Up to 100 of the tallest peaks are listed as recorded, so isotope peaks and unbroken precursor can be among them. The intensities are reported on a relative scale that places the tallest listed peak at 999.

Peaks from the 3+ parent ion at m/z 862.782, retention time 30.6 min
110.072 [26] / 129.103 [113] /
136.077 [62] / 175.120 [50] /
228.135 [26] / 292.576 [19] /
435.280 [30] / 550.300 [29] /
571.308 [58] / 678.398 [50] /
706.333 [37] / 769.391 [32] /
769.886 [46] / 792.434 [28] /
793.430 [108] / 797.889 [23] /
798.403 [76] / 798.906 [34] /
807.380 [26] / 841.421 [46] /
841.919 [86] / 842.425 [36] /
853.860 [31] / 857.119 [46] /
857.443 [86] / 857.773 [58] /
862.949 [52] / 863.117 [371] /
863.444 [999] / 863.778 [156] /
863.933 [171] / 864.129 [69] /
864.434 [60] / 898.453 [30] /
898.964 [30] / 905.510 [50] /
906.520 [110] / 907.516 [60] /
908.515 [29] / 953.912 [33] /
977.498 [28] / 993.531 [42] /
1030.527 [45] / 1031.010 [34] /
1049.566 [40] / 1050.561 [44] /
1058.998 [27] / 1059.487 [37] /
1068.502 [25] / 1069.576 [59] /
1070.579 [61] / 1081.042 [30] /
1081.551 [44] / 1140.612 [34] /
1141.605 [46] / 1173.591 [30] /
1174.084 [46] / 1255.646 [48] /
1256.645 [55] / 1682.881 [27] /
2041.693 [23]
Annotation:
imm(Y)	136.077
y1	175.120
int. LN	228.135
y3	435.280
y4	550.300
y5	678.398
y13++	769.391
b7	792.434
y6	793.430
y14++	797.889
y15++	841.421
y15++ 13C	841.919
y15++ 13C2	842.425
precursor-NH3+++	857.119
b8	905.510
y7	906.520
y7 13C	907.516
y7 13C2	908.515
b10	1049.566
b10 13C	1050.561
y8	1069.576
y8 13C	1070.579
y9	1140.612
y10	1255.646
y10 13C	1256.645
Top candidate: KLNATTYLSGPNADAYLDKDLFR
Chance of being right: 99%
Mods: none; Molecular formula: C116H180N30O37; Theoretical neutral mass: 2585.3126 Da; Intensity explained: 29%; Backbone bonds with an ion: 13 of 22; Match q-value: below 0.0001; From protein: WbqC family protein (C3Y92_20085, A0A4P6HQJ1); Location: 158-180; Measured neutral mass: 2585.324 Da

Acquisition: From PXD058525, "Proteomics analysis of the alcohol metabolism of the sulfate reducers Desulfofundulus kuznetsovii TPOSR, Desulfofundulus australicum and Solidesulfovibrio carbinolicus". Recorded for this sample: material: cells; genotype: wild type; treatment: electron donor: ethanol; dose: 20 mM; medium: sulfate basal medium with cobalt and vitamin B12; time: mid-exponential phase. Peptides were generated by digestion with trypsin. Fragmentation was carried out by HCD, with Orbitrap Exploris 480 as the instrument.